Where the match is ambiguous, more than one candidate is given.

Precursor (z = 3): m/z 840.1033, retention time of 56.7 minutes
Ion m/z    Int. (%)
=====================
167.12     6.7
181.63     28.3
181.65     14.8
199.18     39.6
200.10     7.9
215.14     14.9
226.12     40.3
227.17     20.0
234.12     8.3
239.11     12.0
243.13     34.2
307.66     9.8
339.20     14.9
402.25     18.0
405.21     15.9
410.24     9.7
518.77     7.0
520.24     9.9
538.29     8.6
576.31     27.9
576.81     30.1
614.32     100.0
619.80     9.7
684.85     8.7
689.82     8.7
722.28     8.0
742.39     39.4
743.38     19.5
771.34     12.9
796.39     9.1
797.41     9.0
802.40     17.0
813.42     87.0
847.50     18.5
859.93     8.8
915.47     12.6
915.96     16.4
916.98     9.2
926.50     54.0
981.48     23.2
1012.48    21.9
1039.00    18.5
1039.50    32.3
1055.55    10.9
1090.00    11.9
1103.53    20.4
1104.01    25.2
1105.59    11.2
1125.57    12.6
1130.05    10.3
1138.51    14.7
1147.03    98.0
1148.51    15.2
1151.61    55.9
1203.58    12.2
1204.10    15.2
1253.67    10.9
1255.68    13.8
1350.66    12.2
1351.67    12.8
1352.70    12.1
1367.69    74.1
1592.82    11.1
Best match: LEILQHLGSNFDPQLAQPDNLR (fairly high, 90%)
Mods: none | Calculated mass: 2517.2976 Da | Precursor error: -3.8 ppm | Intensity explained: 56% | Backbone bonds with an ion: 9 of 21 | Source protein: Serine/threonine-protein kinase TOR2 (TOR2, P32600) | Location: 659-680 | Taxon: Saccharomyces cerevisiae | Observed mass: 2517.288 Da
Peak annotations: int. IL-CO = 199.18, int. AQ = 200.10, a2 = 215.14, int. PQ = 226.12, int. IL = 227.17, b2 = 243.13, y5^2 = 307.66, int. PQL = 339.20, y3 = 402.25, int. PQLA = 410.24, y9-H2O^2 = 518.77, int. PQLAQ = 538.29, y10^2 = 576.31, y10^2+i = 576.81, y5 = 614.32, y6 = 742.39, y7-NH3 = 796.39, y7 = 813.42, b7 = 847.50, y8 = 926.50, b10 = 1105.59, y10 = 1151.61, b12-NH3 = 1350.66, b12-NH3+i = 1351.67, b12 = 1367.69, b14 = 1592.82

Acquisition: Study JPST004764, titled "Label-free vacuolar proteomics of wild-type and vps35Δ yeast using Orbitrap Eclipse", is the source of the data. organism=Saccharomyces cerevisiae. Experimental condition: strain: BY4741; material: isolated vacuoles; genotype: vps35 deletion; time: stationary phase. The digest was prepared with trypsin. Acquisition: HCD on Orbitrap Eclipse.